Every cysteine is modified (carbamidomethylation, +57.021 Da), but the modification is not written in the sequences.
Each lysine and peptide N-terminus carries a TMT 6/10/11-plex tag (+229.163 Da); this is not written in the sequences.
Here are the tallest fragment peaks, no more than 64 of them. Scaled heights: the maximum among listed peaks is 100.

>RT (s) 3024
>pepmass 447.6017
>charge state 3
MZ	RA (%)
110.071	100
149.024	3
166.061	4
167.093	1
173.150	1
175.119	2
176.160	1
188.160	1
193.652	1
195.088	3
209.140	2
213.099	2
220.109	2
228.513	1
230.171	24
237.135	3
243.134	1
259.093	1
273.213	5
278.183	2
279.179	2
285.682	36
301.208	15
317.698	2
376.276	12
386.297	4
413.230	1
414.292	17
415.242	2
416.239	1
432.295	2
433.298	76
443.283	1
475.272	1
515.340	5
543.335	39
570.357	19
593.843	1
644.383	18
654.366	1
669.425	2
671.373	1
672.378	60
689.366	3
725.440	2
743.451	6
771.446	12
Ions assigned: [(376.276, "y1 +K"), (433.298, "y2 +G"), (570.357, "y3 +H"), (285.682, "y3^2+"), (669.425, "y4 +V"), (301.208, "b1 +A"), (414.292, "b2 +I"), (543.335, "b3 +E"), (672.378, "b4 +E"), (771.446, "b5 +V"), (654.366, "b4-18"), (273.213, "a1"), (386.297, "a2"), (515.340, "a3"), (644.383, "a4"), (743.451, "a5"), (167.093, "internal HG-28"), (195.088, "internal HG"), (209.140, "internal VH-28"), (237.135, "internal VH"), (243.134, "internal IE"), (259.093, "internal EE"), (110.071, "immonium H"), (230.171, "intact tag")]
Hits:
#1 AIEEVHGK (confident)
PTMs: only the fixed ones; Theoretical neutral mass: 1339.7865 Da; Error: -2.4 ppm; Explained intensity: 92%; Bond coverage: 7 of 7; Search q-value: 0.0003; Precursor neutral mass: 1339.783 Da

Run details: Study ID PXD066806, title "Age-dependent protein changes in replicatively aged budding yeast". The analysed material came from Saccharomyces cerevisiae. Recorded for this sample: strain: BY4743 (diploid); material: isolated nuclei. Protease: trypsin. Instrument used: Q Exactive.